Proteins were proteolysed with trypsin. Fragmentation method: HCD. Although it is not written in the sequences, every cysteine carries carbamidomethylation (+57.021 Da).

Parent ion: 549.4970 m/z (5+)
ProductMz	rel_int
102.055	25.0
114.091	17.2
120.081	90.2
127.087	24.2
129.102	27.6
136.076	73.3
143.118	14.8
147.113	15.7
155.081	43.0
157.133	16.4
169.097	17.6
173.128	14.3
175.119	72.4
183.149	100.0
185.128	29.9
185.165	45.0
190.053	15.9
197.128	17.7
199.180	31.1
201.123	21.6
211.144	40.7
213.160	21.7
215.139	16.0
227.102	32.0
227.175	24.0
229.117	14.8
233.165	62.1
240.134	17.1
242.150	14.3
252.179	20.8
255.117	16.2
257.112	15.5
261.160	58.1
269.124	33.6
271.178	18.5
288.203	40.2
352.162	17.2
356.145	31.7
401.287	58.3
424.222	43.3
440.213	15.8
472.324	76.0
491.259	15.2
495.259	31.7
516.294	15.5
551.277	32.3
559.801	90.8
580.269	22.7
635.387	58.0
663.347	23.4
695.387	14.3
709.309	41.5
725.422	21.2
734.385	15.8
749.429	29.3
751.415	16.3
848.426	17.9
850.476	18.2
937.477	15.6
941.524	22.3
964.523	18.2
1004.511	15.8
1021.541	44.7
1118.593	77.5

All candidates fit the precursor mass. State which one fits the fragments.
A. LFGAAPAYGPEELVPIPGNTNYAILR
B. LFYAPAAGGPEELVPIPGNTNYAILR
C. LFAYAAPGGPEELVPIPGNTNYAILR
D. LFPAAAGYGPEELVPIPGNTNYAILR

Option B, LFYAPAAGGPEELVPIPGNTNYAILR.

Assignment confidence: almost certain
Explained peaks:
- 102.055: immonium E
- 120.081: immonium F
- 127.087: int GP-CO
- 136.076: immonium Y
- 155.081: int GP
- 157.133: int AI-CO
- 169.097: int AP
- 175.119: y1
- 183.149: int PI-CO
- 185.128: int AI
- 185.165: int LV-CO
- 197.128: int VP
- 199.180: int IL-CO
- 211.144: int PI
- 213.160: int LV
- 227.102: int PE
- 227.175: int IL
- 233.165: a2
- 240.134: int APA
- 261.160: b2
- 269.124: int PGN
- 271.178: y2-NH3
- 288.203: y2
- 356.145: int PEE
- 401.287: y3
- 424.222: b3
- 472.324: y4
- 495.259: b4
- 559.801: y10^2+
- 635.387: y5
- 663.347: b6
- 734.385: b7
- 749.429: y6
- 848.426: b9
- 850.476: y7
- 964.523: y8
- 1004.511: y9-NH3
- 1021.541: y9
- 1118.593: y10